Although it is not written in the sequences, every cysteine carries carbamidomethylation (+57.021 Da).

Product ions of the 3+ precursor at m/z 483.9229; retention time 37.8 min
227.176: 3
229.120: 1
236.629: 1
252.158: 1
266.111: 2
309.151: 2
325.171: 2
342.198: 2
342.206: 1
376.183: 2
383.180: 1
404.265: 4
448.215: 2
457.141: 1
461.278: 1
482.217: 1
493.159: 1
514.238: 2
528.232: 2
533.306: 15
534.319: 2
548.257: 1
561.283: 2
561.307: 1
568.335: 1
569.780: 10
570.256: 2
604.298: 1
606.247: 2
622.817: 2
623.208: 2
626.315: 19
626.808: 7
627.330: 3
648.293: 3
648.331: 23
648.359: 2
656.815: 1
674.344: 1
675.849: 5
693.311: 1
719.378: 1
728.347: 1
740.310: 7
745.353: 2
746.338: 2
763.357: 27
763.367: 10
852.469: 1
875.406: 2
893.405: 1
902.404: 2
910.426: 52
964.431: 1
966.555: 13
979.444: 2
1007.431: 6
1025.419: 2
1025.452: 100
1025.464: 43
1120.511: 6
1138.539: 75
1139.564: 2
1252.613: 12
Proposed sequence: VVILDFDDEKTR
Match confidence: high
Chemical formula: C64H104N16O22
Theoretical neutral mass: 1448.7511 Da
Precursor mass error: -2.9 ppm
Organism: Chryseobacterium nematophagum
Neutral mass: 1448.747 Da
Peak identities: y3 404.265, y4 533.306, y5 648.331, y6 763.357, y7 910.426, y8 1025.452, y9 1138.539, y10++ 626.315, y11++ 675.849, y6-H2O 745.353, y6-NH3 746.338, y7-NH3 893.405, int(IL) 227.176, int(LD) 229.120, int(DFDD) 493.159

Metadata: Origin (species): Chryseobacterium nematophagum. Sample conditions: material: culture supernatant (secreted proteins); time: overnight culture; extract: TCA precipitation. Proteolytic enzyme: trypsin. Mass spectrometer used: timsTOF HT.